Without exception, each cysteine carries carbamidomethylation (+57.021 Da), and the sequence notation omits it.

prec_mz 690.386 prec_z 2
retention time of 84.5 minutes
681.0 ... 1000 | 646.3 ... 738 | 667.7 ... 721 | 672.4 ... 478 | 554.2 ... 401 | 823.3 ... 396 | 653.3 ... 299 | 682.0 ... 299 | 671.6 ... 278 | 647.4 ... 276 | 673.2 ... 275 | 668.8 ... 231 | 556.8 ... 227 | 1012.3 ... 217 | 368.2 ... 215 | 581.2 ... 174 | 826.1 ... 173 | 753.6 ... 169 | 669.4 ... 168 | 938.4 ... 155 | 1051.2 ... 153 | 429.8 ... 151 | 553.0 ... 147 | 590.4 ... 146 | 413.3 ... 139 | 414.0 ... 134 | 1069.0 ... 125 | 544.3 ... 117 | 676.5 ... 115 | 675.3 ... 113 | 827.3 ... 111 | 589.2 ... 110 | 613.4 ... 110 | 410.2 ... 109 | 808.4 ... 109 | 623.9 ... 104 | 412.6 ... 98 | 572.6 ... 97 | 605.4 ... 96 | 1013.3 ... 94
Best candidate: SIQLDGLVWGASK[Label:13C(6)]
How sure: 99%
Mods: a heavy SILAC label on K13 | Monoisotopic mass: 1378.7552 Da | Backbone bonds with an ion: 6 of 12 | Protein's organism: Mus musculus
Ions assigned:
- y4, 368.2
- y5 +W, 554.2
- y6 +V, 653.3
- y8 +GL, 823.3
- y9 +D, 938.4
- y11(2+) +QL, 590.4
- b9, 1012.3
- b8-H2O, 808.4
- parent-H2O(2+), 681.0
- b9 M+1, 1013.3

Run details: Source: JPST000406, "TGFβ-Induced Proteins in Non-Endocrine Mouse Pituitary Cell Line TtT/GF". Origin (species): Mus musculus. Experimental condition: strain: TtT/GF; material: cultured cells; silac mix: vehicle (light) and TGFβ (heavy); fraction: fraction 12. Digestion: trypsin. Instrument of acquisition: LTQ Orbitrap. Fragment m/z values are accurate only to about 0.5.